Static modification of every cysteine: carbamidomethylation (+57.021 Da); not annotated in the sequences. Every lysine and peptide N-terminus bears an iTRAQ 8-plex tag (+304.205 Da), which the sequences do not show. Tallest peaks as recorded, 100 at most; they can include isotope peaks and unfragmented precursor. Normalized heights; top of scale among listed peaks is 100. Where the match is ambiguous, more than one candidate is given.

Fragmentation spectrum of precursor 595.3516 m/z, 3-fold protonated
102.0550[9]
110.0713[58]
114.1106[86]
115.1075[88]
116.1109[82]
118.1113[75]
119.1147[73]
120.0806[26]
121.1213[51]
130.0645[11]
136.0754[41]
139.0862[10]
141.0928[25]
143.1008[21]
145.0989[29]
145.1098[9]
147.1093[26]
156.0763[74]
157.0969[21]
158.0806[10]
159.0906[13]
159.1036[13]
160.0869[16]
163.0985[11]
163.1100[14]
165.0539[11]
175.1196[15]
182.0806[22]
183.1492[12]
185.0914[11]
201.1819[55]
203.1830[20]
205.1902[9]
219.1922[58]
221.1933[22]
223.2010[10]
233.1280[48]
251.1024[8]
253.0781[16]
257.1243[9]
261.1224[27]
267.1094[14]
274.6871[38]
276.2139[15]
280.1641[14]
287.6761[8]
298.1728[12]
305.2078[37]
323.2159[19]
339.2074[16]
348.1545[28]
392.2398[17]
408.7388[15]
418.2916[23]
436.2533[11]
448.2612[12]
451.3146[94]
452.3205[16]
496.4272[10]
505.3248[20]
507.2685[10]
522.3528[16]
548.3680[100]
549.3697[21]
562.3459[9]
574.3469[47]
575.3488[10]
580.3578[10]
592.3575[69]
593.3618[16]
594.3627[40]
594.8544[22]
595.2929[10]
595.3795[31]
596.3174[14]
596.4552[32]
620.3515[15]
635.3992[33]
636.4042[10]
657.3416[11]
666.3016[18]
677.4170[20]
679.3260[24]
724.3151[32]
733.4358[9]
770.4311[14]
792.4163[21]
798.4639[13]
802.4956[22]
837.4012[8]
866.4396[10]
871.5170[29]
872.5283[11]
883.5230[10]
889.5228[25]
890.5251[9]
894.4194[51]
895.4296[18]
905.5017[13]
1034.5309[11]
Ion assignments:
114.1106 → reporter ion
115.1075 → reporter ion
116.1109 → reporter ion
118.1113 → reporter ion
119.1147 → reporter ion
121.1213 → reporter ion
136.0754 → immonium Y
274.6871 → y2(2+)
280.1641 → int(LSP-H2O)
298.1728 → int(LSP)
348.1545 → int(SPY)
392.2398 → b1
448.2612 → y5(2+)
451.3146 → y1
452.3205 → y1+i
505.3248 → b2
548.3680 → y2
549.3697 → y2+i
574.3469 → b3-H2O
575.3488 → b3-H2O+i
592.3575 → b3
593.3618 → b3+i
635.3992 → y3
636.4042 → y3+i
798.4639 → y4
802.4956 → b5
871.5170 → b6-H2O
872.5283 → b6-H2O+i
889.5228 → b6
890.5251 → b6+i
Ranking:
* SLSPLSPYSPK: 99%
Mods: only the fixed ones; Calculated mass: 1783.0341 Da; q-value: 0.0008; Taxon: Penaeus vannamei; Observed mass: 1783.033 Da; Residues the ladder does not order: P4-L5

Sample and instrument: Species sampled: Penaeus vannamei. Proteins were proteolysed with trypsin. Measurements were performed with Q Exactive HF as the instrument.